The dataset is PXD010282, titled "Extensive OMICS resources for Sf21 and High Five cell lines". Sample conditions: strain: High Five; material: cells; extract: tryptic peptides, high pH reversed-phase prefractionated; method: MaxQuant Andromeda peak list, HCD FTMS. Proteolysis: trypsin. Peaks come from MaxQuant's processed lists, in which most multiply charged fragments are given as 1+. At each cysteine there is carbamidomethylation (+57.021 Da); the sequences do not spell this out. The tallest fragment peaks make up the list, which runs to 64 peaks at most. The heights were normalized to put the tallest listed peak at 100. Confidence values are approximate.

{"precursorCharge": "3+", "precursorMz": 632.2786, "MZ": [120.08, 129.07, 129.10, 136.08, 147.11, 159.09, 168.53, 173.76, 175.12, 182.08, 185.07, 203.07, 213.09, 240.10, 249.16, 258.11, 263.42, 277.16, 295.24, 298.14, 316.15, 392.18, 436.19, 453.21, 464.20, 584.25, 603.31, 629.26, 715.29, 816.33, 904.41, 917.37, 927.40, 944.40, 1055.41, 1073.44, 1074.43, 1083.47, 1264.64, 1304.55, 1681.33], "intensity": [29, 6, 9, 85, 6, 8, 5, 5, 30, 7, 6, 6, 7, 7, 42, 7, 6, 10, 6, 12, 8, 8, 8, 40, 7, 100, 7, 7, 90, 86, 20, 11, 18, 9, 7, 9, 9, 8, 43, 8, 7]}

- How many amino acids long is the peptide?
  It contains 15 residues.

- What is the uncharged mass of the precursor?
  Take the m/z, subtract 1.00728, multiply what remains by 3, and you get 1893.814 Da.

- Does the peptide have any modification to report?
  The answer is no.

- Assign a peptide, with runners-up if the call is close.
  - YLDSLTEEQTMMYDR: 0.99

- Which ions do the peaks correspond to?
  Y immonium 136.08 | y1 175.12 | int. DS 203.07 | int. EQ-H2O 240.10 | a2 249.16 | int. EQ 258.11 | b2 277.16 | int. LDS-H2O 298.14 | int. LDS 316.15 | b3 392.18 | y3-NH3 436.19 | y3 453.21 | y4 584.25 | y5 715.29 | y6 816.33 | y7 944.40 | y8 1073.44

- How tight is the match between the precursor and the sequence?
  Since the calculated m/z is 632.2781, the error works out to +0.8 ppm.

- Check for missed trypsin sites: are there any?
  None were missed.